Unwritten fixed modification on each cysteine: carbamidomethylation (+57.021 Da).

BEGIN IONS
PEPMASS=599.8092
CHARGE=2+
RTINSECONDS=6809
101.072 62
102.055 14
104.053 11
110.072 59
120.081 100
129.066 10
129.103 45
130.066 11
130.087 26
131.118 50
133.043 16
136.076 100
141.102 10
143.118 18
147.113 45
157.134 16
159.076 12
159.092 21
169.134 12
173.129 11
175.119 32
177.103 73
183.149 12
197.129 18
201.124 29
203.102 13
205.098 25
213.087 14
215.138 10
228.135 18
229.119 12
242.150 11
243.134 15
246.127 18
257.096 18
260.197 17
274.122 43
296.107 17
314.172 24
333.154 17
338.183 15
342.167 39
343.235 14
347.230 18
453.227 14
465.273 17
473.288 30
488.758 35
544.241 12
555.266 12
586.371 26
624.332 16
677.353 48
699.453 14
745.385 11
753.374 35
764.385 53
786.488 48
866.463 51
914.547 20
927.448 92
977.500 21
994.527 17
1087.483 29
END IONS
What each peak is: 120.081 immonium F, 136.076 immonium Y, 177.103 a2, 101.072 immonium Q, 866.463 y7, 147.113 y1, 129.103 y1-H2O, 488.758 y8-H2O^2, 753.374 y6, 130.087 y1-NH3, 205.098 b2, 977.500 y8-NH3, 347.230 y3, 333.154 b3, 994.527 y8, 260.197 y2, 624.332 y5, 102.055 immonium E
Possible peptides: {"GFQLENYSLK": "99%"}
Mods: none
Intensity explained: 40%
Termini: one end was not made by the enzyme

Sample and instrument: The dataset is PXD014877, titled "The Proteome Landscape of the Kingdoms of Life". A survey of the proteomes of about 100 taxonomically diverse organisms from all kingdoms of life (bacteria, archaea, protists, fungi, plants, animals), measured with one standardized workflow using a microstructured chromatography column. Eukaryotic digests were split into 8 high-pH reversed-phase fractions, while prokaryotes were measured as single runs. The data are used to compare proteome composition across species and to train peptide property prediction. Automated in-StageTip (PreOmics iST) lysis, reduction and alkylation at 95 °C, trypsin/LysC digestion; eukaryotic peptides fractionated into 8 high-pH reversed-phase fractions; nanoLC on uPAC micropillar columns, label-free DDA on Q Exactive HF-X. Sample details: organism: Gallus gallus; fraction: high-pH fraction 7. The proteins underwent trypsin digestion. Which fragmentation method? HCD.